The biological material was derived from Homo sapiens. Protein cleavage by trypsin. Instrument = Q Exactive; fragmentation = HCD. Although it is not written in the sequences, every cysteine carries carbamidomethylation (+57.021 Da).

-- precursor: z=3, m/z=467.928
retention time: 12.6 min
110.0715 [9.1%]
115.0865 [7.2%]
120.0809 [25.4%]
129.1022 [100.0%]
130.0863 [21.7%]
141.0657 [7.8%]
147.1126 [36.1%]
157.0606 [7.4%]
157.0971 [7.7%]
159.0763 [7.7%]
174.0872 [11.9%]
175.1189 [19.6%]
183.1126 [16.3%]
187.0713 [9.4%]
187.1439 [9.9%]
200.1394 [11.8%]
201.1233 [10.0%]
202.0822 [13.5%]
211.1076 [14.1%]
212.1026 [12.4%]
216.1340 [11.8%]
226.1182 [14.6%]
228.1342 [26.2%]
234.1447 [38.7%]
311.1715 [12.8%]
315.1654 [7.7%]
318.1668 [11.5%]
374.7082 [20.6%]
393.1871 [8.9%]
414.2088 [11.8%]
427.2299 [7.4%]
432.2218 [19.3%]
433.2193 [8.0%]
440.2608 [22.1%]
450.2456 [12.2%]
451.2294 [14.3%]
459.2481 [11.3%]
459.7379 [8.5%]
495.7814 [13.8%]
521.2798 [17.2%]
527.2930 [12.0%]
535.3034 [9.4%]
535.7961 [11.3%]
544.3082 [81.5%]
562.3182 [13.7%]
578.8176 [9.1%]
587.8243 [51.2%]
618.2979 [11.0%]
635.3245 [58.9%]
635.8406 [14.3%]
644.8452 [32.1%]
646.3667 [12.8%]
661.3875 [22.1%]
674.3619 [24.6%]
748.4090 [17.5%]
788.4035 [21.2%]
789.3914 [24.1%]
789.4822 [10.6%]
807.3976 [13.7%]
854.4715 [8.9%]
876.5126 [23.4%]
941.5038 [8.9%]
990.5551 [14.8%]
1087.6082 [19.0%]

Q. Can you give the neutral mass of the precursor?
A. Mass (neutral) 1400.762 Da, computed as (m/z − 1.00728) × 3.

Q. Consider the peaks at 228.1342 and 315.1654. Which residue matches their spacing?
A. Between the peaks lies a gap of 87.0312, matching serine (S), for which the residue mass is 87.0320.

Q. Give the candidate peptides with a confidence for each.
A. INSPNSKVNTLSK
Conf.: confident

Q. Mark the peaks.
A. y1-H2O at 129.1022, y1-NH3 at 130.0863, y1 at 147.1126, int. NS-CO at 174.0872, int. LS-H2O at 183.1126, a2 at 200.1394, int. LS at 201.1233, int. NS at 202.0822, b2-NH3 at 211.1076, int. PN at 212.1026, y2-H2O at 216.1340, b2 at 228.1342, y2 at 234.1447, b3 at 315.1654, int. PNSK at 427.2299, y9²⁺ at 495.7814, y10-H2O²⁺ at 535.3034, y10-NH3²⁺ at 535.7961, y10²⁺ at 544.3082, y5 at 562.3182, y11-H2O²⁺ at 578.8176, y11²⁺ at 587.8243, y12-H2O²⁺ at 635.8406, y12²⁺ at 644.8452, y6 at 661.3875, y7 at 789.4822, y8 at 876.5126, y9 at 990.5551, y10 at 1087.6082

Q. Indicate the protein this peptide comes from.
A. Trifunctional enzyme subunit alpha, mitochondrial (HADHA, P40939), residues 54 to 66.

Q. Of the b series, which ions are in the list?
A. b2 and b3.

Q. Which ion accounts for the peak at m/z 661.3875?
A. The signal at m/z 661.3875 is annotated y6: the last 6 residues (VNTLSK), charge 1+.